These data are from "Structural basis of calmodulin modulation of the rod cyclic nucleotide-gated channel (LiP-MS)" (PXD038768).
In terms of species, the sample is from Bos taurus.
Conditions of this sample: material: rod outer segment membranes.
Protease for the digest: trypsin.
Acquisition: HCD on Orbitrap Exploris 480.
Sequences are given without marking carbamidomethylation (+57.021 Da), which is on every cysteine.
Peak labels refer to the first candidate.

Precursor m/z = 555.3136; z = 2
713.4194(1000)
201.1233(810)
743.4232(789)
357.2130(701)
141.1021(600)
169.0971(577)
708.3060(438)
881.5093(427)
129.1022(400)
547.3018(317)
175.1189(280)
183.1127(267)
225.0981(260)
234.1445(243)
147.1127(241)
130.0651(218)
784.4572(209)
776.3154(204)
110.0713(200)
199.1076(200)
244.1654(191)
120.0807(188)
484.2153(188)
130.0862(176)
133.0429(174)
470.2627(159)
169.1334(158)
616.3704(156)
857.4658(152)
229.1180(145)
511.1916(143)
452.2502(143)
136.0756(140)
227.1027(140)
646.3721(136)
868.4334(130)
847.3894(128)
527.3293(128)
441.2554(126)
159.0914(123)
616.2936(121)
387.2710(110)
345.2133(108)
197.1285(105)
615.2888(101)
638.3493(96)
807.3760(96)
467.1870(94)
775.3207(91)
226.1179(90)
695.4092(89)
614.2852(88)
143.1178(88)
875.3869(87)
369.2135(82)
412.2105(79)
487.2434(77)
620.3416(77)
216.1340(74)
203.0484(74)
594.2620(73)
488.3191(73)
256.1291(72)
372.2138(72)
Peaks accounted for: y(1) at 147.11, y(2) at 244.17, y(3) at 345.21, y(6) at 616.37, y(7) at 713.42, y(7)++ at 357.21, y(8) at 784.46, y(9) at 881.51, y(9)++ at 441.26, b(2) at 229.12, y(1)-H2O at 129.10, y(1)-NH3 at 130.09, y(7)-H2O at 695.41, a(2) at 201.12, internal-APS at 256.13, internal-PSAL at 369.21, internal-PSALT at 470.26
Assignment: EVPAPSALTPK
Confidence: 0.99
Other contenders: -
Precursor error: -0.2 ppm; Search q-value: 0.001; Organism: Bos taurus; Observed mass: 1108.613 Da; Order taken from the database: E1-V2, S6-L8